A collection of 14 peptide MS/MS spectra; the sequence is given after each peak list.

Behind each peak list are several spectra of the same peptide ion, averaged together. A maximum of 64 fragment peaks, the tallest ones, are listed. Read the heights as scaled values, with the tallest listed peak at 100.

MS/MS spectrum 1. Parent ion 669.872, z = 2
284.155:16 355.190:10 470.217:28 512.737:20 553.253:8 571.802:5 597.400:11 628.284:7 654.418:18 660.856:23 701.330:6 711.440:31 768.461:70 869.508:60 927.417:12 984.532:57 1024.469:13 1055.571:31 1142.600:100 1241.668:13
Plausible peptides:
#1 PVSADTGGGPLLVR	0.99
Matched peaks:
- 284.155: b3
- 355.190: b4
- 470.217: b5
- 553.253: b6-H2O
- 571.802: y12 2+
- 597.400: y5
- 628.284: b7
- 654.418: y6
- 660.856: parent-H2O 2+
- 711.440: y7
- 768.461: y8
- 869.508: y9
- 984.532: y10
- 1055.571: y11
- 1142.600: y12
- 1241.668: y13

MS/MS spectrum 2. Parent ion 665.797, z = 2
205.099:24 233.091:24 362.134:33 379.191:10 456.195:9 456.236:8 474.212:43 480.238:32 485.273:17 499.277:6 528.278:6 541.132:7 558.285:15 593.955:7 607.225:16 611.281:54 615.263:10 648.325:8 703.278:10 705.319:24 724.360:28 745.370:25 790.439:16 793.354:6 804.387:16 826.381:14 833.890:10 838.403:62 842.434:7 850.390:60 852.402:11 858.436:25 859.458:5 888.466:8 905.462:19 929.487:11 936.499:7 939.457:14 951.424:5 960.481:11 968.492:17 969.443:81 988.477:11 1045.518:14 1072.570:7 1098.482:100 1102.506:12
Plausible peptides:
#1 TMEMNLMTMTK	0.99
Matched peaks:
- 205.099: a2
- 233.091: b2
- 362.134: b3
- 379.191: y3
- 480.238: y4
- 611.281: y5
- 615.263: y10 2+
- 703.278: b6-NH3
- 724.360: y6
- 838.403: y7
- 951.424: y8-H2O
- 969.443: y8
- 1098.482: y9

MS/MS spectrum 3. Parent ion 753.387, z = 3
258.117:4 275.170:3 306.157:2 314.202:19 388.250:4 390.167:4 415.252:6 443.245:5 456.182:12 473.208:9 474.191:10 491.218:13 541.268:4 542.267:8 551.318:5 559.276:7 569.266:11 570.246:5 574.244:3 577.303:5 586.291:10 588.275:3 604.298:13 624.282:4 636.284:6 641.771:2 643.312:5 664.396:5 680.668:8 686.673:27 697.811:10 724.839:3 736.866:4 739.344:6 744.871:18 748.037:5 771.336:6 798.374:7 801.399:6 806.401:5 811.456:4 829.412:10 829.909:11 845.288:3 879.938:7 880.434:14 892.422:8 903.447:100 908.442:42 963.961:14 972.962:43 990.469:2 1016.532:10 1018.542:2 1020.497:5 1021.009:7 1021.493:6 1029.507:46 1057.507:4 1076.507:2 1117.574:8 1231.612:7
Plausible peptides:
#1 SILEGTGGSHHIEEFLYLQK	0.99
Matched peaks:
- 275.170: y2
- 314.202: b3
- 388.250: y3
- 415.252: a4
- 443.245: b4
- 551.318: y4
- 586.291: b12-H2O 2+
- 664.396: y5
- 686.673: y18 3+
- 811.456: y6
- 829.412: y14 2+
- 829.909: y14 2+ 13C
- 879.938: y15 2+
- 880.434: y15 2+ 13C
- 908.442: y16 2+
- 963.961: y17-H2O 2+
- 972.962: y17 2+
- 1020.497: y18-H2O 2+
- 1021.009: y18-NH3 2+
- 1029.507: y18 2+
- 1076.507: b11

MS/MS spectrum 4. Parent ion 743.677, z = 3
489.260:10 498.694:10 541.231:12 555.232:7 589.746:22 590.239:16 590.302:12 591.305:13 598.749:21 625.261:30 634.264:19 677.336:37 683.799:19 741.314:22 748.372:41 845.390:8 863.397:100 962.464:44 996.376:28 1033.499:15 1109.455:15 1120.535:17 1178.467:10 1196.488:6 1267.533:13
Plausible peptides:
#1 TEEPHADTDISAVDASTVQDK	0.90
Matched peaks:
- 489.260: y4
- 498.694: b9 2+
- 555.232: b10 2+
- 589.746: b11-H2O 2+
- 590.239: b11-H2O 2+ 13C
- 590.302: y5
- 598.749: b11 2+
- 625.261: b12-H2O 2+
- 634.264: b12 2+
- 677.336: y6
- 683.799: b13 2+
- 741.314: b14 2+
- 748.372: y7
- 845.390: y8-H2O
- 863.397: y8
- 962.464: y9
- 996.376: b9
- 1033.499: y10
- 1109.455: b10
- 1120.535: y11
- 1196.488: b11
- 1267.533: b12

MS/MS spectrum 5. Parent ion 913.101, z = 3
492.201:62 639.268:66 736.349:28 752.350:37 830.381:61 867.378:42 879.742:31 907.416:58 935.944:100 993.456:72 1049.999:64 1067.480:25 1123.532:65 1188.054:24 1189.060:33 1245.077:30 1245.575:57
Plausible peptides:
#1 TFNEFLDPLAHTHFTTEGEVEFR	0.90
Matched peaks:
- 492.201: b4
- 639.268: b5
- 736.349: y6
- 752.350: b6
- 830.381: y21 3+
- 867.378: b7
- 907.416: parent-NH3 3+
- 935.944: y16 2+
- 993.456: y17 2+
- 1049.999: y18 2+
- 1067.480: y9
- 1123.532: y19 2+
- 1188.054: y20 2+
- 1245.077: y21 2+
- 1245.575: y21 2+ 13C

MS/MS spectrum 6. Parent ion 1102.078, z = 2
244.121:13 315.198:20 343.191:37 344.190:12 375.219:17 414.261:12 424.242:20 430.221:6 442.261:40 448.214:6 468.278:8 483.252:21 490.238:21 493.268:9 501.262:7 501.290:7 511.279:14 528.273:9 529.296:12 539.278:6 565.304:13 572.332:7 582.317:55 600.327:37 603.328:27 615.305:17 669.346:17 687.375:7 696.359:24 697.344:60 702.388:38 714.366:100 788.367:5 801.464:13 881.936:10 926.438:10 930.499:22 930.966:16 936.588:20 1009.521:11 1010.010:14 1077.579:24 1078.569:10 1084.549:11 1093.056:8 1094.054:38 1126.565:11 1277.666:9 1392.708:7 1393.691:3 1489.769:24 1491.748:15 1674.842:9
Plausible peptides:
#1 SVGVVSANPDTVFEVVLDLDK	0.99
Matched peaks:
- 244.121: b3
- 315.198: a4
- 343.191: b4
- 344.190: b4 13C
- 375.219: y3
- 414.261: a5
- 424.242: b5-H2O
- 442.261: b5
- 490.238: y4
- 501.290: a6
- 511.279: b6-H2O
- 529.296: b6
- 572.332: a7
- 582.317: b7-H2O
- 600.327: b7
- 603.328: y5
- 696.359: b8-H2O
- 697.344: b8-NH3
- 702.388: y6
- 714.366: b8
- 801.464: y7
- 926.438: b10
- 930.499: y8
- 930.966: y17 2+
- 1077.579: y9
- 1078.569: y9 13C
- 1093.056: parent-H2O 2+
- 1126.565: b12
- 1277.666: y11
- 1392.708: y12
- 1393.691: y12 13C
- 1489.769: y13
- 1674.842: y15

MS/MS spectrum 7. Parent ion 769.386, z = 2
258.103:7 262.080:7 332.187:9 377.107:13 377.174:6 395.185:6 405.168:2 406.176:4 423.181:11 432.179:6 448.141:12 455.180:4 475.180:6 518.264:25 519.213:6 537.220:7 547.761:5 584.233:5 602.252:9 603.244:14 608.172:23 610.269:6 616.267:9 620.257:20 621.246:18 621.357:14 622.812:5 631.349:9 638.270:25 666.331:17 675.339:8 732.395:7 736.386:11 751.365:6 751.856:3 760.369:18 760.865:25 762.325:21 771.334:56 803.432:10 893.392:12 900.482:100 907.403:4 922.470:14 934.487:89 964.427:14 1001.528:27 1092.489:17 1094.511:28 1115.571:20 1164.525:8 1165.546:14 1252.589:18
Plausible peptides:
#1 TSSFNTPATIWNAK	0.99
Matched peaks:
- 258.103: b3-H2O
- 332.187: y3
- 395.185: a4
- 405.168: b4-H2O
- 423.181: b4
- 518.264: y4
- 519.213: b5-H2O
- 537.220: b5
- 610.269: a6
- 620.257: b6-H2O
- 621.246: b6-NH3
- 622.812: y11-H2O 2+
- 631.349: y5
- 638.270: b6
- 666.331: y12-H2O 2+
- 675.339: y12 2+
- 732.395: y6
- 760.369: parent-H2O 2+
- 760.865: parent-NH3 2+
- 803.432: y7
- 900.482: y8
- 907.403: b9
- 1001.528: y9
- 1115.571: y10

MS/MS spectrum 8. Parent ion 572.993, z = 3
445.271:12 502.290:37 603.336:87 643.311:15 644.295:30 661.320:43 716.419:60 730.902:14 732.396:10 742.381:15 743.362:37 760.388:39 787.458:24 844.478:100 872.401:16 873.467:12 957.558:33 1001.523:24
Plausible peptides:
#1 QKPGSYVLGALTGQIGK	0.99
Matched peaks:
- 445.271: y4
- 502.290: y5
- 603.336: y6
- 643.311: b6-H2O
- 644.295: b6-NH3
- 661.320: b6
- 716.419: y7
- 730.902: y15 2+
- 732.396: a7
- 742.381: b7-H2O
- 743.362: b7-NH3
- 760.388: b7
- 787.458: y8
- 844.478: y9
- 873.467: b8
- 957.558: y10
- 1001.523: b10

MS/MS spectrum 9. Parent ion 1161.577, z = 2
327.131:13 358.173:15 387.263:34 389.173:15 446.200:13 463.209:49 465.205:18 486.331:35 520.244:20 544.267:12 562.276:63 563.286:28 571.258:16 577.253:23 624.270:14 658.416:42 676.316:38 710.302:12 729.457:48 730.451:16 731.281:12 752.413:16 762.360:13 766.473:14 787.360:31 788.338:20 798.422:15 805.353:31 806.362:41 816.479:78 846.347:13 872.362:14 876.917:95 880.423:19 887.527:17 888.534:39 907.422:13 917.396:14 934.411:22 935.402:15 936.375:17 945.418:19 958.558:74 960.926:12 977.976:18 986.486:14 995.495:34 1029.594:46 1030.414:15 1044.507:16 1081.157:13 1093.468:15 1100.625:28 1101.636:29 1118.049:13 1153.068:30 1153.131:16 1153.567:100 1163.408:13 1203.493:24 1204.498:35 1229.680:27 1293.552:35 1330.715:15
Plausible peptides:
#1 SFVEVN[+0.9840]EEGTEAAAASAATVVLR	0.99
Matched peaks:
- 387.263: y3
- 463.209: b4
- 486.331: y4
- 544.267: b5-H2O
- 562.276: b5
- 563.286: b5 13C
- 658.416: y6
- 729.457: y7
- 730.451: y7 13C
- 788.338: b7-H2O
- 806.362: b7
- 816.479: y8
- 887.527: y9
- 917.396: b8-H2O
- 935.402: b8
- 958.558: y10
- 986.486: y20-NH3 2+
- 1029.594: y11
- 1044.507: y21 2+
- 1093.468: b10
- 1100.625: y12
- 1101.636: y12 13C
- 1118.049: y22 2+
- 1153.068: parent-NH3 2+
- 1204.498: b11-H2O
- 1229.680: y13
- 1293.552: b12
- 1330.715: y14

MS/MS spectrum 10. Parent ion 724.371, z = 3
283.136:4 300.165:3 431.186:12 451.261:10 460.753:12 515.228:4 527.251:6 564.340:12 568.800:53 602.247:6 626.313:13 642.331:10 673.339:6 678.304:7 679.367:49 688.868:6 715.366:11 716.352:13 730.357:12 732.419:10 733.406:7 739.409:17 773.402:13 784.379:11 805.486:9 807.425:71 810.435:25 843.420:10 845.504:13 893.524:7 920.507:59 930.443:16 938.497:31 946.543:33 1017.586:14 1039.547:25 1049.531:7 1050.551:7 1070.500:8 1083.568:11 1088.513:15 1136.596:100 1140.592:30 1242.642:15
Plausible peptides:
#1 QGIISSSGAETGYLQDLIYR	0.99
Matched peaks:
- 451.261: y3
- 460.753: y7 2+
- 564.340: y4
- 673.339: b7
- 679.367: y5
- 730.357: b8
- 784.379: b9-NH3
- 807.425: y6
- 920.507: y7
- 930.443: b10
- 1070.500: b12-H2O
- 1083.568: y8
- 1088.513: b12
- 1140.592: y9

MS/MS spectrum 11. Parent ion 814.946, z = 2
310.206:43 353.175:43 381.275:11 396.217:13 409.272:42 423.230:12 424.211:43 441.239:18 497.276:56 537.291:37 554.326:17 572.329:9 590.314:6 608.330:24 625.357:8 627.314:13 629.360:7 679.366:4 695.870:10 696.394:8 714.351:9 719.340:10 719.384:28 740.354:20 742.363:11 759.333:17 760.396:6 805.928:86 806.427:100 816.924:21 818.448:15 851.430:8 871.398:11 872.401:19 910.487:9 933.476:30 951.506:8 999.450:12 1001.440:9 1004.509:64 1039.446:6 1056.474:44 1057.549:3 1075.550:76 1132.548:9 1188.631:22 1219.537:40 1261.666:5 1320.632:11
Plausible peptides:
#1 QQLALAADVGLTAETK	0.90
Matched peaks:
- 353.175: b3-NH3
- 423.230: b4-H2O
- 424.211: b4-NH3
- 441.239: b4
- 537.291: b5-NH3
- 554.326: b5
- 608.330: b6-NH3
- 625.357: b6
- 679.366: b7-NH3
- 696.394: b7
- 719.384: y7
- 805.928: parent-H2O 2+
- 806.427: parent-NH3 2+
- 818.448: y8
- 910.487: b9
- 933.476: y9
- 1004.509: y10
- 1075.550: y11
- 1188.631: y12

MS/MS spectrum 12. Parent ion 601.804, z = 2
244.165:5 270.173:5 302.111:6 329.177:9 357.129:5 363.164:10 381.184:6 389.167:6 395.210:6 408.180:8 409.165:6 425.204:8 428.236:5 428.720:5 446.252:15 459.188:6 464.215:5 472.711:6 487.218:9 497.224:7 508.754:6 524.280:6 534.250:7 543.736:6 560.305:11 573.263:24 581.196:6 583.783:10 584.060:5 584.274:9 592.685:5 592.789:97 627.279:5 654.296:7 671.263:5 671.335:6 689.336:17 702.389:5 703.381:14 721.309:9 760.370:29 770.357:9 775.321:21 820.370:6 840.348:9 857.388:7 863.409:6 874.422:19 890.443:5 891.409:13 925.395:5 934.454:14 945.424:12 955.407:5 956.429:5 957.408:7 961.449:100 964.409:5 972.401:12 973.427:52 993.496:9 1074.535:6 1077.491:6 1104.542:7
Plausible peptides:
#1 QISNAENEGLK	0.99
Matched peaks:
- 329.177: b3
- 425.204: b4-H2O
- 428.236: y4-H2O
- 428.720: y8-H2O 2+
- 446.252: y4
- 472.711: y9-NH3 2+
- 497.224: b5-NH3
- 560.305: y5
- 592.789: parent-H2O 2+
- 671.335: y6-H2O
- 689.336: y6
- 760.370: y7
- 857.388: y8-NH3
- 874.422: y8
- 925.395: b9-H2O
- 961.449: y9
- 1074.535: y10

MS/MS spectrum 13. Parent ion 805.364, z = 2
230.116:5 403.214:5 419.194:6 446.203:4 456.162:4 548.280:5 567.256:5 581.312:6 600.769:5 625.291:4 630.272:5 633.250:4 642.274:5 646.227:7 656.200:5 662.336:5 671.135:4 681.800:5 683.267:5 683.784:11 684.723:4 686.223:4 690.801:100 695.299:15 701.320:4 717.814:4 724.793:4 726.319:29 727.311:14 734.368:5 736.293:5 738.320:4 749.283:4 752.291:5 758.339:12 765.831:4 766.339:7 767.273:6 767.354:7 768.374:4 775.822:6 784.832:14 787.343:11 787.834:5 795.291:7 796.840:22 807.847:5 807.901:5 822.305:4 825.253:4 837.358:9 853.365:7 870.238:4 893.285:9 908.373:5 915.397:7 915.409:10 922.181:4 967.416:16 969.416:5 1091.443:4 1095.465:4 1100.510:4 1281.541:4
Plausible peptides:
#1 SAAPSTQNSAGGYQDR	0.99
Matched peaks:
- 625.291: b7-H2O
- 642.274: y12 2+
- 681.800: y13-H2O 2+
- 690.801: y13 2+
- 695.299: y6
- 717.814: y14-NH3 2+
- 726.319: y14 2+
- 766.339: y7
- 767.354: y7 13C
- 796.840: parent-NH3 2+
- 853.365: y8
- 915.409: b10
- 967.416: y9
- 1095.465: y10

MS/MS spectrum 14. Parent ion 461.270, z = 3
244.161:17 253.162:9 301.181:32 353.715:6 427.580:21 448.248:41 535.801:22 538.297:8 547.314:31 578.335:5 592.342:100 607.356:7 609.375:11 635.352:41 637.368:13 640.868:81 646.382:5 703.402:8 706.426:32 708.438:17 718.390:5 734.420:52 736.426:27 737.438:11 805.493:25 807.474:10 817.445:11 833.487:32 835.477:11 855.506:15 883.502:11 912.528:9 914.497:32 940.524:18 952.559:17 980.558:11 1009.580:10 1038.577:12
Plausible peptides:
#1 TPLRPGGGVVFGPK	0.99
Matched peaks:
- 244.161: y2
- 301.181: y3
- 427.580: y13 3+
- 448.248: y4
- 535.801: y11 2+
- 547.314: y5
- 578.335: PLRPGG internal
- 592.342: y12 2+
- 640.868: y13 2+
- 646.382: y6
- 703.402: y7
- 718.390: b8-H2O
- 817.445: y9
- 914.497: y10

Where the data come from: The sample was prepared from Zea mays. Fragmentation type: CID.